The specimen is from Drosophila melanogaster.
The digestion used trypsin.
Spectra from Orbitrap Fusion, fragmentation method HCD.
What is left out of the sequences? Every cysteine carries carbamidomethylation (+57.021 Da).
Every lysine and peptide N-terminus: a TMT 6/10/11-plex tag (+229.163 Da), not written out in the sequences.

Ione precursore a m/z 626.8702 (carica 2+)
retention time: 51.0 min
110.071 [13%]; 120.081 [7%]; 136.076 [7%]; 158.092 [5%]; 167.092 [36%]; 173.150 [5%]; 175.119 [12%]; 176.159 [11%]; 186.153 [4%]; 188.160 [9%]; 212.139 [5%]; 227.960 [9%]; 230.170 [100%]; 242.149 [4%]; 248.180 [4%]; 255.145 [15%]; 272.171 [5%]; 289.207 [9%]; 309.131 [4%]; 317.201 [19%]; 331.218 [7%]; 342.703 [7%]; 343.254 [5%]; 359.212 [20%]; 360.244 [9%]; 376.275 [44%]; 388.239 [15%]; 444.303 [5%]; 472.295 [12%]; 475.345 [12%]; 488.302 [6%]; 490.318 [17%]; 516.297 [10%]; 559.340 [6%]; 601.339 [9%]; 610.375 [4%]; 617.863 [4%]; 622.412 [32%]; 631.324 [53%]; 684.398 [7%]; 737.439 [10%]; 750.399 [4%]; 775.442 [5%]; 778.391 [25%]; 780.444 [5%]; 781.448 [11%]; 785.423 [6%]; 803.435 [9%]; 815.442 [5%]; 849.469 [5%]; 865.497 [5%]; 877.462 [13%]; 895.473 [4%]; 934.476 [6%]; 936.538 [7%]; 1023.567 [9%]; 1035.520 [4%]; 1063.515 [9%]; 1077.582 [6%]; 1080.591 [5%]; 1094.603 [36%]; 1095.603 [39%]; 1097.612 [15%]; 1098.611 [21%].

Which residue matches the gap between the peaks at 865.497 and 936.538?
The spacing of 71.041 matches alanine (A), whose residue mass is 71.037.

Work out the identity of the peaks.
y1 +K at 376.275 | y2 +V at 475.345 | y3 +F at 622.412 | y4 +D at 737.439 | y5 +Q at 865.497 | y6 +A at 936.538 | b1 +S at 317.201 | b2 +A at 388.239 | b3 +Q at 516.297 | b4 +D at 631.324 | b5 +F at 778.391 | b6 +V at 877.462 | a1 at 289.207 | a2 at 360.244 | a3 at 488.302 | a5 at 750.399 | a6 at 849.469 | precursor-H2O^2+ at 617.863 | imm. F at 120.081 | tag ion at 230.170

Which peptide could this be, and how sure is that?
SAQDFVK
Match confidence: confident, 99%
Other possibilities: none in contention

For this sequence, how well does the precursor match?
The calculated m/z equals 626.8687; accordingly, the error equals +2.4 ppm.

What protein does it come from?
Centromere/kinetochore protein zw10 (Zw10, Q9W4X9), residues 448 to 454.